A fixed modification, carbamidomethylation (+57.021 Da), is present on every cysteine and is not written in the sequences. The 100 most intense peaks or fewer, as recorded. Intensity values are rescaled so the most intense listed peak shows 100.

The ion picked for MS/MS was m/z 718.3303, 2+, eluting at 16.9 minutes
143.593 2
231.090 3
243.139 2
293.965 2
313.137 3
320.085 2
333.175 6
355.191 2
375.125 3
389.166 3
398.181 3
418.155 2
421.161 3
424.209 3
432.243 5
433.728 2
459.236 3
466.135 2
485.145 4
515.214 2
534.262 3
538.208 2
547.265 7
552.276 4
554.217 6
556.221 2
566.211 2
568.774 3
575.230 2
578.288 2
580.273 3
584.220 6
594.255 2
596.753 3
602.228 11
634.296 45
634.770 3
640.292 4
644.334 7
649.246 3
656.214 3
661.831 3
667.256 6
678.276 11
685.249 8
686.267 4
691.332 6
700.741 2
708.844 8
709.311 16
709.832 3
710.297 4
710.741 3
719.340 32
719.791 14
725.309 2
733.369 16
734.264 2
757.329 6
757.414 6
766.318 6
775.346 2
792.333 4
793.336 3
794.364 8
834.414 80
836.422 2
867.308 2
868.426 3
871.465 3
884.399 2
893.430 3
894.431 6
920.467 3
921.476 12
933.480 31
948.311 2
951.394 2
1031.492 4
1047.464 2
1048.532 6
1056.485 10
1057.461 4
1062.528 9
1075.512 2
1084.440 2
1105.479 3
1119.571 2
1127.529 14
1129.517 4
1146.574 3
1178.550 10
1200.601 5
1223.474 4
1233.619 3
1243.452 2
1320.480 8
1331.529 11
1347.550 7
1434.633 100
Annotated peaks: 333.175 -> y3 +GEK | 432.243 -> y4 +V | 547.265 -> y5 +D | 634.296 -> y6 +S | 733.369 -> y7 +V | 834.414 -> y8 +T | 933.480 -> y9 +V | 1062.528 -> y10 +E | 602.228 -> b5 | 580.273 -> y11-18(2+) | 485.145 -> b4-18 | 584.220 -> b5-18 | 709.311 -> precursor-18(2+)
Peptide: EEDEVTVSDVGEK, probability 90%
Molecular formula: C58H94N14O28; Monoisotopic mass: 1434.6362 Da; Error: +6.9 ppm; Share of listed intensity explained: 33%; Backbone bonds with an ion: 8 of 12; Protein's organism: Periconia digitata; Precursor neutral mass: 1434.646 Da

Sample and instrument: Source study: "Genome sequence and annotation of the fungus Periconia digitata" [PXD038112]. Species: Periconia digitata. The peptides come from proteins digested with trypsin. Tandem mass spectra were obtained on timsTOF Pro.